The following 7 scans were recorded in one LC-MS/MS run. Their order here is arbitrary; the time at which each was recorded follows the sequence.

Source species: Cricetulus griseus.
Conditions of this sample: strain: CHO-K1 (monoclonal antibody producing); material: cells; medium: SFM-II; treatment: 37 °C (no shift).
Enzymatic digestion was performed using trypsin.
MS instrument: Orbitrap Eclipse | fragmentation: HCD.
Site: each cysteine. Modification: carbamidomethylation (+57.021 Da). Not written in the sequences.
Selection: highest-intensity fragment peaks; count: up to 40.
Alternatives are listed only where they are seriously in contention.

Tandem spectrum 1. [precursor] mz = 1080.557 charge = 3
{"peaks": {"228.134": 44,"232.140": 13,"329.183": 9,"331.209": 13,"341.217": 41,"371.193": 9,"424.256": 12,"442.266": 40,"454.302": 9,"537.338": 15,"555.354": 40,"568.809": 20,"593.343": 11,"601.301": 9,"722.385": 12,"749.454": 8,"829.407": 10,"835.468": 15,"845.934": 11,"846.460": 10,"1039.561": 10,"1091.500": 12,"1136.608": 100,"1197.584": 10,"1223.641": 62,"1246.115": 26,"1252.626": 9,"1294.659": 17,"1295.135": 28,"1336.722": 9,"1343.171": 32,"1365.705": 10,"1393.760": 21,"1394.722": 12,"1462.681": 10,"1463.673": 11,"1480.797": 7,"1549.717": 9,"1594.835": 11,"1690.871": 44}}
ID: LNIITPPPPPDEVFDNSGLSPGFLEYVVGR (confidence 99%)
Ions assigned: 232.140 is y2; 331.209 is y3; 593.343 is y5; 722.385 is y6; 835.468 is y7; 1039.561 is y9; 1136.608 is y10; 568.809 is y10^2+; 1223.641 is y11; 1336.722 is y12; 1393.760 is y13; 1480.797 is y14; 1594.835 is y15; 1197.584 is y22^2+; 1246.115 is y23^2+; 1294.659 is y24^2+; 1343.171 is y25^2+; 228.134 is b2; 341.217 is b3; 454.302 is b4; 555.354 is b5; 749.454 is b7; 537.338 is b5-H2O; 442.266 is int. NIIT; 601.301 is int. PPPPPD
Recorded at 137.6 min

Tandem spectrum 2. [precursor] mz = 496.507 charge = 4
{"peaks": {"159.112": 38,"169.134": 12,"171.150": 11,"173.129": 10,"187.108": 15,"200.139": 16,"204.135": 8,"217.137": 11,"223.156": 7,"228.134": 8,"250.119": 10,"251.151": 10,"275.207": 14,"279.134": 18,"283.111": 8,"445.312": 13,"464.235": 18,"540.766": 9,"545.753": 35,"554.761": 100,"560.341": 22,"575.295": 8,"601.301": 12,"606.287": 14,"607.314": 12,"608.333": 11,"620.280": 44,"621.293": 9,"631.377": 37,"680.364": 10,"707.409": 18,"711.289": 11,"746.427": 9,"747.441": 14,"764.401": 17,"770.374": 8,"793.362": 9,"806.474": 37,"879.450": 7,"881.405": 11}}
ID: HLNLEYHSNMIADAVKK (confidence 99%)
Ions assigned: 275.207 is y2; 445.312 is y4; 560.341 is y5; 631.377 is y6; 251.151 is b2; 607.314 is b5; 770.374 is b6; 554.761 is b9^2+; 620.280 is b10^2+; 545.753 is b9-H2O^2+; 223.156 is a2; 200.139 is int. LN-CO; 228.134 is int. LN
Recorded at 56.8 min

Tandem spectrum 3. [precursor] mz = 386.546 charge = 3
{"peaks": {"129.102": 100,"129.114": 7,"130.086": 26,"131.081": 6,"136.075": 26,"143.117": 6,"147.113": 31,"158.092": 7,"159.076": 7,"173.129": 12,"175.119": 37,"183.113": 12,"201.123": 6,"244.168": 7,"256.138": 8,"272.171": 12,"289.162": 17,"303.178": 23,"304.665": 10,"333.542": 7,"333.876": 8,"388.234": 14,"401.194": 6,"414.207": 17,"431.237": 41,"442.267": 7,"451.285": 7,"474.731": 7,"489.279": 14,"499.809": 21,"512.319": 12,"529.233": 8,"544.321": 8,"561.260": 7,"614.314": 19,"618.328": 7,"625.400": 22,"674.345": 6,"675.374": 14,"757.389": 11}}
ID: NKIEELQQR (confidence 98%)
Ions assigned: 175.119 is y1; 303.178 is y2; 431.237 is y3; 544.321 is y4; 614.314 is b5; 158.092 is y1-NH3; 414.207 is y3-NH3; 129.114 is imm(R)
Recorded at 27.6 min

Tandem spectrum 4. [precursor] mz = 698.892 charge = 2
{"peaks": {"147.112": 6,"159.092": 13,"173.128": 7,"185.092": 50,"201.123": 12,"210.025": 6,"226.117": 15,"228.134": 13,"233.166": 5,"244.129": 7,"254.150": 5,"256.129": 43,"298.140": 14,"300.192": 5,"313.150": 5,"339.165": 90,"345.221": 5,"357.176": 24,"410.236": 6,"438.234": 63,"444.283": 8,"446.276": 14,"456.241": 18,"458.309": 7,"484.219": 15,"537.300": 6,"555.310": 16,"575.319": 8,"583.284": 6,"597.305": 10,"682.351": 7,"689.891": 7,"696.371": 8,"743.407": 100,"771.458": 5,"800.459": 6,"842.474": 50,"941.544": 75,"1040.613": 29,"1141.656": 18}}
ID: (+42.01)-AAATVVVPAEWIK (confidence 99%)
Ions assigned: 147.112 is y1; 446.276 is y3; 575.319 is y4; 743.407 is y6; 842.474 is y7; 941.544 is y8; 1040.613 is y9; 1141.656 is y10; 185.092 is b2; 256.129 is b3; 357.176 is b4; 456.241 is b5; 555.310 is b6; 339.165 is b4-H2O; 438.234 is b5-H2O; 537.300 is b6-H2O; 228.134 is a3; 689.891 is p-H2O^2+; 173.128 is int. TV-CO; 201.123 is int. TV; 226.117 is int. AAT-H2O; 244.129 is int. AAT; 298.140 is int. PAE; 300.192 is int. TVV; 484.219 is int. PAEW; 597.305 is int. PAEWI; 159.092 is imm(W)
Recorded at 125.0 min

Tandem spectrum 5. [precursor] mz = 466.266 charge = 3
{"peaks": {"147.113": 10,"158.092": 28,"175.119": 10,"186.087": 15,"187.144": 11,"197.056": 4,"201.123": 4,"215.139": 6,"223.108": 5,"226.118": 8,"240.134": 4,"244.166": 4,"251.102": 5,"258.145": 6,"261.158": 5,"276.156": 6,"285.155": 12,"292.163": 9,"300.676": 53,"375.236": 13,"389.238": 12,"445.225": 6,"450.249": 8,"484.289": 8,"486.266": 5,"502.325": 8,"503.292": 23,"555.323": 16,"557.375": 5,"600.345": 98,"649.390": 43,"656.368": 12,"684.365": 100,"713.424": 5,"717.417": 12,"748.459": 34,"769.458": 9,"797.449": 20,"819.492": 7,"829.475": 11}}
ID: DRVLAELPQSLR (confidence 99%)
Ions assigned: 175.119 is y1; 375.236 is y3; 503.292 is y4; 600.345 is y5; 300.676 is y5^2+; 713.424 is y6; 484.289 is b4; 555.323 is b5; 684.365 is b6; 797.449 is b7; 158.092 is y1-NH3; 486.266 is y4-NH3; 292.163 is y5-NH3^2+; 656.368 is a6; 769.458 is a7; 201.123 is int. SL; 226.118 is int. PQ
Recorded at 72.8 min

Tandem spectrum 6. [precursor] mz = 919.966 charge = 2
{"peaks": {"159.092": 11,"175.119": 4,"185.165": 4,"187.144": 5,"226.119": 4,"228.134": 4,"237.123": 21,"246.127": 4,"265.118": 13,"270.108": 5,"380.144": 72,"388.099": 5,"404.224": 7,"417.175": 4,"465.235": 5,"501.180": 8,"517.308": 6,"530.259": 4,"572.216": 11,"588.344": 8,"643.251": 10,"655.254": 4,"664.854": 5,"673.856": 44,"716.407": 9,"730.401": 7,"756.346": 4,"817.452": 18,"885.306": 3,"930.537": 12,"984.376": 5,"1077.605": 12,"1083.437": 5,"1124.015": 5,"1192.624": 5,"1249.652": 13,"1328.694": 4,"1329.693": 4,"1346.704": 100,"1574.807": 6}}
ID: TYDLPGDFLTQALTQR (confidence 99%)
Ions assigned: 175.119 is y1; 404.224 is y3; 517.308 is y4; 588.344 is y5; 716.407 is y6; 817.452 is y7; 930.537 is y8; 1077.605 is y9; 1192.624 is y10; 1249.652 is y11; 1346.704 is y12; 673.856 is y12^2+; 730.401 is y13^2+; 1574.807 is y14; 265.118 is b2; 380.144 is b3; 1328.694 is y12-H2O; 664.854 is y12-H2O^2+; 237.123 is a2; 270.108 is int. PGD; 417.175 is int. PGDF; 530.259 is int. PGDFL; 1329.693 is y12-H2O 13C
Recorded at 122.6 min

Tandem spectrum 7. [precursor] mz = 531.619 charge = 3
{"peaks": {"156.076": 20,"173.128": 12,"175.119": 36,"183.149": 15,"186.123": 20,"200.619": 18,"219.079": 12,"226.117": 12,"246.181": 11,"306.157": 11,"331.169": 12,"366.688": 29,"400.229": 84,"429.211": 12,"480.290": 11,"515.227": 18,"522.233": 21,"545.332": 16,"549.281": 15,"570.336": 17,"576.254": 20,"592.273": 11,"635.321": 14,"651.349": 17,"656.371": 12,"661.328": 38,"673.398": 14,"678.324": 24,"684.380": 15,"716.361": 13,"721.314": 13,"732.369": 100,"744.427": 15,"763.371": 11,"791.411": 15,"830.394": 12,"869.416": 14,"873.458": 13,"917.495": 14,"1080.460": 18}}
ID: KYGVVEGKPLSEMR (confidence 99%)
Ions assigned: 175.119 is y1; 306.157 is y2; 522.233 is y4; 635.321 is y5; 732.369 is y6; 366.688 is y6^2+; 917.495 is y8; 651.349 is y12^2+; 716.361 is b7-NH3
Looks chimeric with: NKGEYEEAQDAIVK (3+, m/z 531.93): 246.181 is y2; 429.211 is b4; 545.332 is y5; 592.273 is b5; 721.314 is b6; 744.427 is y7
Recorded at 43.9 min